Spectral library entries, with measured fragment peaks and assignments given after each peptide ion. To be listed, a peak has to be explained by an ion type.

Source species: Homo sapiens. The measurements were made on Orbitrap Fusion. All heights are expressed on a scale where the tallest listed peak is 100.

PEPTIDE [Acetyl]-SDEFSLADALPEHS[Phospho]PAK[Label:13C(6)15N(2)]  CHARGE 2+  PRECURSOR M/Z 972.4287
120.079 11 imm. F
173.128 8 int SL-CO
201.121 9 int SL
227.063 44 b(2)-H2O
235.106 7 int FS
245.073 58 b(2)
323.212 10 y(3)
346.124 12 a(3)
356.103 27 b(3)-H2O
374.115 100 b(3)
392.236 10 y(4)-H3PO4
490.206 7 y(4)
503.173 24 b(4)-H2O
521.179 49 b(4)
529.289 24 y(5)-H3PO4
590.200 77 b(5)-H2O
608.209 35 b(5)
627.264 8 y(5)
703.284 33 b(6)-H2O
755.380 75 y(7)-H3PO4
792.324 12 b(7)
835.356 11 y(7)-H2O
853.355 64 y(7)
868.464 10 y(8)-H3PO4
939.488 14 y(9)-H3PO4
966.426 10 y(8)
1037.477 17 y(9)
1054.517 29 y(10)-H3PO4
1125.558 33 y(11)-H3PO4
1152.499 21 y(10)
1223.530 21 y(11)
1238.642 10 y(12)-H3PO4
1325.657 19 y(13)-H3PO4
1472.712 9 y(14)-H3PO4
P(correct): 99%